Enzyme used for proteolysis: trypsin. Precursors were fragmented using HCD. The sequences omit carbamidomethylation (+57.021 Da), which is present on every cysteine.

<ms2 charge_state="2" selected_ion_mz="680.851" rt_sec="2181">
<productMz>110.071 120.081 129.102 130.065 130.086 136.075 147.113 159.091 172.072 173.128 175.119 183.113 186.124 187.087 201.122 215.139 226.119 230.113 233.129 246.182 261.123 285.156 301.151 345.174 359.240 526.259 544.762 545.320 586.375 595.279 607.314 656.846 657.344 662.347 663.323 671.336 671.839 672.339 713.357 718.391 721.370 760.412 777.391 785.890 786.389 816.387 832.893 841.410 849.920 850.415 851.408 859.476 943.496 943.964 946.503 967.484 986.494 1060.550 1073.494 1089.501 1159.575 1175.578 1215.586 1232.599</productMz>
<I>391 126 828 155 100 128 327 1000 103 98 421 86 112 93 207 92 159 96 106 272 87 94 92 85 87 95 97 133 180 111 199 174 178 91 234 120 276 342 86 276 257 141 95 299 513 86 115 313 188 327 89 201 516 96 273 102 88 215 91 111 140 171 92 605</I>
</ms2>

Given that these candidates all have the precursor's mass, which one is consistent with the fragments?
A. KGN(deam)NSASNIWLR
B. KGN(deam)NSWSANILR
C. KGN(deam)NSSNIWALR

Answer C: KGN(deam)NSSNIWALR. The counts of b and y ions that match are 9 for A, 10 for B and 12 for C.

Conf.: 99%
Assigned peaks: 159.091 imm W | 175.119 y1 | 186.124 b2 | 301.151 b3 | 359.240 y3 | 545.320 y4 | 671.839 parent-H2O(2+) | 672.339 parent-NH3(2+) | 816.387 b8 | 859.476 y7 | 946.503 y8 | 1060.550 y9 | 1073.494 b10 | 1175.578 y10 | 1215.586 y11-NH3 | 1232.599 y11